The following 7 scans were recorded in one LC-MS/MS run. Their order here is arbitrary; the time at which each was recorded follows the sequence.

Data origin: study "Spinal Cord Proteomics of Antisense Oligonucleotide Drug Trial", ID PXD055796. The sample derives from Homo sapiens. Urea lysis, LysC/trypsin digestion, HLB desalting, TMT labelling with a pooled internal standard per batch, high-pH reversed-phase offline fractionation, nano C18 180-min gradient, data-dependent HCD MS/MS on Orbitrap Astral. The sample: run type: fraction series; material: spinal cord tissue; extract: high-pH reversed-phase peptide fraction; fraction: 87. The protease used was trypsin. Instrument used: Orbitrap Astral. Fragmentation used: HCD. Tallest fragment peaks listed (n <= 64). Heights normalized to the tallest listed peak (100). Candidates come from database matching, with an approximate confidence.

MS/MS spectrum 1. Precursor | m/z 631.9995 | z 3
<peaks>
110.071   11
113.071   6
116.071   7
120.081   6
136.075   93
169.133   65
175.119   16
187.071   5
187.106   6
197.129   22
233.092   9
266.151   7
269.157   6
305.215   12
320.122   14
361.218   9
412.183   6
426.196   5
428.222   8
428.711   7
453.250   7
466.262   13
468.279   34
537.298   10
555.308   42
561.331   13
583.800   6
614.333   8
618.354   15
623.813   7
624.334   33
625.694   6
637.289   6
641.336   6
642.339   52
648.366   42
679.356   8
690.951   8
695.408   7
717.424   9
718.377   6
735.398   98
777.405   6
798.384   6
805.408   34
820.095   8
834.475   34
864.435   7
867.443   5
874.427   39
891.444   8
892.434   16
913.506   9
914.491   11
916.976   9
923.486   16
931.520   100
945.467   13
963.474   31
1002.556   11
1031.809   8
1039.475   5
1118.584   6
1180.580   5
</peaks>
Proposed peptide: [TMTpro]-YSSYSAPVSSSLSVR
Probability correct: 99%
Other candidates: none in contention
Fragment assignments:
imm(Y)	136.075
internal PV-CO	169.133
y1	175.119
internal VS	187.106
internal PV	197.129
tag ion	305.215
y3	361.218
y9^2	466.262
b1	468.279
b2-H2O	537.298
b2	555.308
y5	561.331
b3-H2O	624.334
b3	642.339
y6	648.366
y7-NH3	718.377
y7	735.398
a4	777.405
b4	805.408
y8	834.475
a5	864.435
b5-H2O	874.427
b5	892.434
y9-H2O	913.506
y9-NH3	914.491
y9	931.520
b6-H2O	945.467
b6	963.474
y10	1002.556
RT: 5.8 min

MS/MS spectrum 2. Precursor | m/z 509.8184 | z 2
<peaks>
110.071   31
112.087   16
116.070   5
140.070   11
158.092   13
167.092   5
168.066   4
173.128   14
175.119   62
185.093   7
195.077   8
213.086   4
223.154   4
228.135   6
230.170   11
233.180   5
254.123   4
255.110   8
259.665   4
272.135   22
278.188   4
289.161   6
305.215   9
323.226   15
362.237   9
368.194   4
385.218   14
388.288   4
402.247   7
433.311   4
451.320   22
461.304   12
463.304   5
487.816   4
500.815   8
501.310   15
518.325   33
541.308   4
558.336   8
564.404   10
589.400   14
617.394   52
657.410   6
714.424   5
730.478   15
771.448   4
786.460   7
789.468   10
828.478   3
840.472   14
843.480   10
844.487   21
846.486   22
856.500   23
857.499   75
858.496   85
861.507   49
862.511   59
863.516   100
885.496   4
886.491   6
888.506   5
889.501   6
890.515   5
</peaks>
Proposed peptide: [TMTpro]-GVGVLNR
Probability correct: 99%
Other candidates: none in contention
Fragment assignments:
imm(R-NH3)	112.087
y1-NH3	158.092
y1	175.119
y2-NH3	272.135
y2	289.161
tag ion	305.215
b1	362.237
y3-NH3	385.218
y3	402.247
a2	433.311
b2	461.304
precursor-H2O^2	500.815
y4	501.310
b3	518.325
y5-NH3	541.308
y5	558.336
a4	589.400
b4	617.394
y6	657.410
b5	730.478
RT: 2.5 min

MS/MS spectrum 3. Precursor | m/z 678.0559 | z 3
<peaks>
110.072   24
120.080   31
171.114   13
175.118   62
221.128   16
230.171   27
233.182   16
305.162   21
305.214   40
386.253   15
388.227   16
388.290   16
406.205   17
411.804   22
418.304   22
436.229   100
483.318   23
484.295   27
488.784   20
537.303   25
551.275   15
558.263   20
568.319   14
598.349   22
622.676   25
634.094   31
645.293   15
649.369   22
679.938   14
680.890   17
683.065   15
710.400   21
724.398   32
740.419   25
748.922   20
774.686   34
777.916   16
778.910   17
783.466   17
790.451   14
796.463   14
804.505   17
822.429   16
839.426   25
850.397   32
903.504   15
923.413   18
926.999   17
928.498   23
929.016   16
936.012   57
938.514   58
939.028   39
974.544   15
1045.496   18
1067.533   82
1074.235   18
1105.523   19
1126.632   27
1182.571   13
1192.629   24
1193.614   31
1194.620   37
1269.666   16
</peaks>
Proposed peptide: [TMTpro]-IK[TMTpro]N[Deamidated]EVDSTLTFR
Probability correct: 99%
Other candidates: none in contention
Fragment assignments:
imm(F)	120.080
y1	175.118
y2-NH3	305.162
tag ion	305.214
y3-NH3	406.205
b1	418.304
b3^2	483.318
y6	724.398
b8-NH3^2	740.419
b8^2	748.922
b9-H2O^2	796.463
y7	839.426
y9	1067.533
y10	1182.571
RT: 7.1 min

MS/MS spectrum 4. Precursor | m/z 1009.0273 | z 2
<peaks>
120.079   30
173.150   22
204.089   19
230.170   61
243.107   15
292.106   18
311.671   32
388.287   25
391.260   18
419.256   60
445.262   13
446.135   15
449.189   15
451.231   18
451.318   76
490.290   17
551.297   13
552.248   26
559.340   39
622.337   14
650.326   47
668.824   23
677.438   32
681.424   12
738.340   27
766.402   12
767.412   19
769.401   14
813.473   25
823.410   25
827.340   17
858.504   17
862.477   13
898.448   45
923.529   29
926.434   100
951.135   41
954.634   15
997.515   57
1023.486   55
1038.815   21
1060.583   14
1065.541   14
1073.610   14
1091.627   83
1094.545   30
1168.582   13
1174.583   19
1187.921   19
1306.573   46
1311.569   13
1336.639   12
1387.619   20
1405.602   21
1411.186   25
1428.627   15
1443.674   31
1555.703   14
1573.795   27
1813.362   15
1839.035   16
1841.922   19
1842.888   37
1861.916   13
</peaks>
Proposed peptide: [TMTpro]-NAC[Carbamidomethyl]FEPANQMVK[TMTpro]
Probability correct: 99%
Other candidates: none in contention
Fragment assignments:
imm(F)	120.079
a1	391.260
b1	419.256
y1	451.318
b2	490.290
a3	622.337
b3	650.326
y3	681.424
y5	923.529
b5	926.434
b6	1023.486
y7	1091.627
b7	1094.545
b9	1336.639
RT: 5.9 min

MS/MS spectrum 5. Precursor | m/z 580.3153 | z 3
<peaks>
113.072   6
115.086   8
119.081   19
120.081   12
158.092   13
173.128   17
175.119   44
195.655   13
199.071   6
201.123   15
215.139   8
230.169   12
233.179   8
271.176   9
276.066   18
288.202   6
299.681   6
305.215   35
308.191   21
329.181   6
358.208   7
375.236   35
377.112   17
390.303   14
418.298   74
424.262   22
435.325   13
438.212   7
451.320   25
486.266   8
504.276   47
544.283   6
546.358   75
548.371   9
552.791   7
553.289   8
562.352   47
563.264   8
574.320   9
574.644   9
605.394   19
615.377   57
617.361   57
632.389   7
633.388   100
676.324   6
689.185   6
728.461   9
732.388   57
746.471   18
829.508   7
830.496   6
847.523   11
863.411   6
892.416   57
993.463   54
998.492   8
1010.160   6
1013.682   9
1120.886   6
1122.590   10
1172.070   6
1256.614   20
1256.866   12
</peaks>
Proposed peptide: [TMTpro]-LQSLTC[Carbamidomethyl]DLESLR
Probability correct: 99%
Other candidates: none in contention
Fragment assignments:
y1-NH3	158.092
internal SL-CO	173.128
y1	175.119
internal SL	201.123
internal LT	215.139
y2-NH3	271.176
internal C[Carbamidomethyl]D	276.066
y2	288.202
tag ion	305.215
internal QSL	329.181
y3-NH3	358.208
y3	375.236
internal TC[Carbamidomethyl]D	377.112
a1	390.303
b1	418.298
y4-H2O	486.266
y4	504.276
b2	546.358
precursor-NH3^3	574.644
a3	605.394
b3-H2O	615.377
y5	617.361
b3	633.388
b4-H2O	728.461
y6	732.388
b4	746.471
b5-H2O	829.508
b5-NH3	830.496
b5	847.523
y7	892.416
y8	993.463
RT: 12.0 min

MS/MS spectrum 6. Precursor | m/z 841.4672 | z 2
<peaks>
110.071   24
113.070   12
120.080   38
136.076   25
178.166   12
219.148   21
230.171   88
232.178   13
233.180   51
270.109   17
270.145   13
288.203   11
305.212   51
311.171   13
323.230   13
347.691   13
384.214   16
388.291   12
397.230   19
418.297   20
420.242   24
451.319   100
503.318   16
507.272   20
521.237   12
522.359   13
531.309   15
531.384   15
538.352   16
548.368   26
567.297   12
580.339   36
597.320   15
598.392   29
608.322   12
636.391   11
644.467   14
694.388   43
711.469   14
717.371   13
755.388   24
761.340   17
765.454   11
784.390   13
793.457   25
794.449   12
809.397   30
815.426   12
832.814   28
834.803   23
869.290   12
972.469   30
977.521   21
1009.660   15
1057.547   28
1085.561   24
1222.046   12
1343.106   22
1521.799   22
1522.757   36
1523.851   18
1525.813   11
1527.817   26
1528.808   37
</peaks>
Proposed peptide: [TMTpro]-N[Deamidated]STFSEIFK[TMTpro]
Probability correct: 99%
Other candidates: none in contention
Fragment assignments:
imm(F)	120.080
tag ion	305.212
b1	420.242
y1	451.319
b2	507.272
y2	598.392
b3	608.322
y3	711.469
b4	755.388
RT: 10.1 min

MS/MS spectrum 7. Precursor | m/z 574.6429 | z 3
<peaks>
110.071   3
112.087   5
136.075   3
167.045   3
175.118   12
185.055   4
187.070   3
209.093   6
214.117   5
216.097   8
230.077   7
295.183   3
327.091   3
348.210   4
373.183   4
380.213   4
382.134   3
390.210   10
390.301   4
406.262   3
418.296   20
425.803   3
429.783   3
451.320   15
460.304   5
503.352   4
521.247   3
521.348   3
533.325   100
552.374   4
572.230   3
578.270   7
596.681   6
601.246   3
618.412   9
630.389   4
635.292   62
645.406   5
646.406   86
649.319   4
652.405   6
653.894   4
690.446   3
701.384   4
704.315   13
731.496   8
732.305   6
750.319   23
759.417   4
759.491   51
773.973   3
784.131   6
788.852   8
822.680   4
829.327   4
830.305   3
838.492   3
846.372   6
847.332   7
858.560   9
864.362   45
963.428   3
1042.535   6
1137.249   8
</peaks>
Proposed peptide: [TMTpro]-IDILVNN[Deamidated]GGMSQR
Probability correct: 99%
Other candidates: none in contention
Fragment assignments:
imm(R-NH3)	112.087
y1	175.118
internal VN	214.117
internal SQ	216.097
internal NN[Deamidated]	230.077
y3-NH3	373.183
y3	390.210
a1	390.301
b1	418.296
y4	521.247
b2	533.325
y5	578.270
a3	618.412
y6	635.292
b3	646.406
a4	731.496
y7-H2O	732.305
y7	750.319
b4	759.491
y8-NH3	847.332
b5	858.560
y8	864.362
y9	963.428
RT: 9.1 min